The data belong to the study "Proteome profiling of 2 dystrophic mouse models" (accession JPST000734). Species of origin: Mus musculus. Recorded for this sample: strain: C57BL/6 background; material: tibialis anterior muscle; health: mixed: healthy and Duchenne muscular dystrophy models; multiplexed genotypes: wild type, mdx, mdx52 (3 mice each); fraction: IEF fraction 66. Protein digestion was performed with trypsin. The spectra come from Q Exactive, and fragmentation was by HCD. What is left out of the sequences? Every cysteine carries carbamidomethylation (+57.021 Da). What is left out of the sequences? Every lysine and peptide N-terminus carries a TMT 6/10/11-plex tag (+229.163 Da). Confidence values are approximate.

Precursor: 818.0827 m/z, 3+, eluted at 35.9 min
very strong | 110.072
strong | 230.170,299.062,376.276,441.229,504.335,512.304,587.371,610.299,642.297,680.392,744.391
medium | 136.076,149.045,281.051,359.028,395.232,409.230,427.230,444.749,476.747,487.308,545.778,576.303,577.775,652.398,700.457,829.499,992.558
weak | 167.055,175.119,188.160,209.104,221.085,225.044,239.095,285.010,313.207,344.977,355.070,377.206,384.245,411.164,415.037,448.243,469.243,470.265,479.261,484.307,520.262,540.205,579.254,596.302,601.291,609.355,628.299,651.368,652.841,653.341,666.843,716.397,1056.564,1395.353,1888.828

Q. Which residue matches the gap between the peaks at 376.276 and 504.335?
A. A difference of 128.059 is observed; it matches glutamine (Q), residue mass 128.059.

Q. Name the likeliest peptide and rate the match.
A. M[Oxidation]AQPAHASDEIYEIM[Oxidation]QK - 99%

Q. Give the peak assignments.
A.
110.072,Imm-H
680.392,b5-64
230.170,tag ion
587.371,y3-64
512.304,b3-64
376.276,y1
642.297,b10^2
441.229,b6^2
744.391,b5
504.335,y2
576.303,b3
700.457,y4-64
992.558,y6-64
577.775,b9^2
136.076,Imm-Y
829.499,y5-64
487.308,y2-17
476.747,b7^2
651.368,y3
377.206,b1
448.243,b2
609.355,b4-64
384.245,b2-64
716.397,a5
411.164,internal HASD
1056.564,y6
579.254,internal PAHASD
520.262,b8^2

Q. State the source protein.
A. Platelet-derived growth factor receptor beta (Pdgfrb, P05622), residues 922 to 938.

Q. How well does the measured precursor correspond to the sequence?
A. The theoretical value, m/z 818.0799, yields a relative error of +3.4 ppm.

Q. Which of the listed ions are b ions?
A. b1, b2, b3, b5, b6, b7, b8, b9 and b10.